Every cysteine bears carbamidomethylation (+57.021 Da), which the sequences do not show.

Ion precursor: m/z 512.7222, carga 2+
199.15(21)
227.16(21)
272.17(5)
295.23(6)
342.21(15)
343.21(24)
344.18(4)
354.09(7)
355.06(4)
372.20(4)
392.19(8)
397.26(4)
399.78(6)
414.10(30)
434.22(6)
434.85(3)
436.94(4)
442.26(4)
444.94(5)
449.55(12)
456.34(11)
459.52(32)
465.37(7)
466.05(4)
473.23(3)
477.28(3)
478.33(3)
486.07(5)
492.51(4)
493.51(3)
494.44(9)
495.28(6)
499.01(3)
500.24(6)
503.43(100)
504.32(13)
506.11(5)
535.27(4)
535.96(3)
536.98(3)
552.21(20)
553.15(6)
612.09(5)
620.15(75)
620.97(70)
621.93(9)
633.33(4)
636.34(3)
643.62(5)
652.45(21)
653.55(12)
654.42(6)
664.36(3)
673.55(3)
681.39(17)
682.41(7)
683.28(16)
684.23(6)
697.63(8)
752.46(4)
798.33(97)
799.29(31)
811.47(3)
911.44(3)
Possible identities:
- LLDMCCGR | 99%
Mods: only the fixed ones; Formula: C39H69N13O13S3; Calculated monoisotopic mass: 1023.4300 Da; Cleavages seen: 5 of 7; Protein's organism: Chlamydomonas reinhardtii; Measured neutral mass: 1023.430 Da; Order not shown by the fragments: C6-R8
Labelled peaks:
199.15(21) "a2"
227.16(21) "b2"
272.17(5) "unassigned"
295.23(6) "unassigned"
342.21(15) "b3"
343.21(24) "unassigned"
344.18(4) "unassigned"
354.09(7) "unassigned"
355.06(4) "unassigned"
372.20(4) "unassigned"
392.19(8) "y3"
397.26(4) "unassigned"
399.78(6) "unassigned"
414.10(30) "unassigned"
434.22(6) "unassigned"
434.85(3) "unassigned"
436.94(4) "unassigned"
442.26(4) "unassigned"
444.94(5) "unassigned"
449.55(12) "unassigned"
456.34(11) "y7 2+"
459.52(32) "unassigned"
465.37(7) "unassigned"
466.05(4) "unassigned"
473.23(3) "b4"
477.28(3) "unassigned"
478.33(3) "unassigned"
486.07(5) "unassigned"
492.51(4) "unassigned"
493.51(3) "unassigned"
494.44(9) "unassigned"
495.28(6) "unassigned"
499.01(3) "unassigned"
500.24(6) "unassigned"
503.43(100) "precursor-H2O 2+"
504.32(13) "unassigned"
506.11(5) "unassigned"
535.27(4) "y4-NH3"
535.96(3) "unassigned"
536.98(3) "unassigned"
552.21(20) "y4"
553.15(6) "y4 13C"
612.09(5) "unassigned"
620.15(75) "unassigned"
620.97(70) "unassigned"
621.93(9) "unassigned"
633.33(4) "b5"
636.34(3) "unassigned"
643.62(5) "unassigned"
652.45(21) "unassigned"
653.55(12) "unassigned"
654.42(6) "unassigned"
664.36(3) "unassigned"
673.55(3) "unassigned"
681.39(17) "unassigned"
682.41(7) "unassigned"
683.28(16) "y5"
684.23(6) "y5 13C"
697.63(8) "unassigned"
752.46(4) "unassigned"
798.33(97) "y6"
799.29(31) "y6 13C"
811.47(3) "unassigned"
911.44(3) "y7"

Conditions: The analysed material came from Chlamydomonas reinhardtii. Sample conditions: run type: fraction series; strain: UTEX 2337 (cell wall-less); material: whole cells; extract: nuclear extract (CelLytic PN kit); method: size exclusion fractionation (BioSep-SEC-s4000), Orbitrap Fusion; fraction: 27. Digestion enzyme: trypsin. Fragment masses are of low resolution, good to about 0.5 m/z.